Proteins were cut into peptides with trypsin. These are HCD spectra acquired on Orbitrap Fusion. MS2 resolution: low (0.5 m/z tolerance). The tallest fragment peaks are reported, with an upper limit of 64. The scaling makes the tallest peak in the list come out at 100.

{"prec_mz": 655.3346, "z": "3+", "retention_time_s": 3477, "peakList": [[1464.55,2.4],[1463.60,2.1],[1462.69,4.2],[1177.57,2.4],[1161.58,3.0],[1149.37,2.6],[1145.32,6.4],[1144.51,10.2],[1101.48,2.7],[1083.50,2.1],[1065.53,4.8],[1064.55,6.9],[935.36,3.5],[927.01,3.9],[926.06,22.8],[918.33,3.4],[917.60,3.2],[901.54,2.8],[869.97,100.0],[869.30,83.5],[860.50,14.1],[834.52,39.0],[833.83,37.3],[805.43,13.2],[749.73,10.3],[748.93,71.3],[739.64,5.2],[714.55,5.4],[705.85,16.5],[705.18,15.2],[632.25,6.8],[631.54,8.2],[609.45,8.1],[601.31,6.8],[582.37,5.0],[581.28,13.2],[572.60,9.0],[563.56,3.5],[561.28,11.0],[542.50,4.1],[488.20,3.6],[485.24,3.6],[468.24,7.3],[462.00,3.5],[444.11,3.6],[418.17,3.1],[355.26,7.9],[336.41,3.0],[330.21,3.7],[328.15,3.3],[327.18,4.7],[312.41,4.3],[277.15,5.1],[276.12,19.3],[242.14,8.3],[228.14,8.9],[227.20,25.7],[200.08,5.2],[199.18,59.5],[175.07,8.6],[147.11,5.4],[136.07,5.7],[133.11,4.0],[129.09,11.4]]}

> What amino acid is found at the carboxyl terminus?
Arginine, R.

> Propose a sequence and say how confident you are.
1) ILAGLSFTPEMQDRETR	99%

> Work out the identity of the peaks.
175.07 is y1, 199.18 is a2, 227.20 is b2, 276.12 is y2, 327.18 is a4, 355.26 is b4, 561.28 is y4, 581.28 is y9(2+) or b11(2+), 631.54 is y10(2+), 705.18 is y11(2+), 748.93 is y12(2+), 805.43 is y13(2+), 833.83 is y14(2+), 860.50 is y15-H2O(2+), 869.30 is y15(2+), 918.33 is y7-NH3, 926.06 is y16(2+), 935.36 is y7, 1064.55 is y8, 1065.53 is y8 iso1, 1144.51 is y9-NH3, 1145.32 is y9-NH3 iso1, 1161.58 is y9

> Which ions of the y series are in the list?
y1, y2, y4, y7, y8, y9, y10, y11, y12, y13, y14, y15 and y16.

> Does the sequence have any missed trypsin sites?
Total missed: 1 (after R14).

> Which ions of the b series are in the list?
b2 and b4.

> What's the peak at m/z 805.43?
mz=805.43; ion=y13(2+); description=the last 13 residues (LSFTPEMQDRETR), charge 2+